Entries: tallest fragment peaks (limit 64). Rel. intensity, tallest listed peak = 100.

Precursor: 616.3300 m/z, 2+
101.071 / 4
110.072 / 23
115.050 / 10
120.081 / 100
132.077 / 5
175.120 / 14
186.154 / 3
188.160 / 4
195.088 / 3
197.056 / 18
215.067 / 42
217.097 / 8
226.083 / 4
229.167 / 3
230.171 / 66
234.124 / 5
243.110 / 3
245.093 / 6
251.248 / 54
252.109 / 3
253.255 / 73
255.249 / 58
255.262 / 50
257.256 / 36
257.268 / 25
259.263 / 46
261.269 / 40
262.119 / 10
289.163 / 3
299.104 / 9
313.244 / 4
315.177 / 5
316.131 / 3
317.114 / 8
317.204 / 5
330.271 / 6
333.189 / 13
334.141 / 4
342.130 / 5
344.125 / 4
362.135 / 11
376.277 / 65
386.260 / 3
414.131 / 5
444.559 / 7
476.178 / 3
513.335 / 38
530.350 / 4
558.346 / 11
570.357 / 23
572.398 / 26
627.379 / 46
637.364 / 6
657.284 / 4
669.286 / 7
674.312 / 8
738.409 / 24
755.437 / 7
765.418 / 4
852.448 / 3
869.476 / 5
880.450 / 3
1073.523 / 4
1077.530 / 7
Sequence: (tmt)-SQLPEDSAR
Match confidence: probable
Modifications: a TMT 6/10/11-plex tag on the N-terminus | Elemental formula: C48[13C]4H87N14[15N]O19 | Explained intensity: 12% | Source protein: Dynein heavy chain, axonemal (MGAL_10B024218, A0A8B6E942) | Location: 961-969 | Stretches of unproven order: Q2-L3, P4-D6, S7-A8
Peak labels:
| m/z | ion |
|---|---|
| 175.120 | y1+ |
| 333.189 | y3+ |
| 674.312 | y6+ |
| 317.204 | b1+ |
| 558.346 | b3+ |
| 315.177 | y3-H2O+ |
| 657.284 | y6-NH3+ |
| 530.350 | a3+ |
| 101.071 | imm. Q |
| 230.171 | intact tag |

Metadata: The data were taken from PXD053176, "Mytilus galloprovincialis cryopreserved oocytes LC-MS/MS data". Organism(s): Mytilus galloprovincialis. Protein extraction, acetone precipitation, TCEP reduction, iodoacetamide alkylation, trypsin digestion, TMT10plex labelling, multiplexing and pre-fractionation into 8 fractions; LC-ESI-MS/MS on an LTQ Orbitrap Elite. Digestion: trypsin. Instrument = LTQ Orbitrap Elite.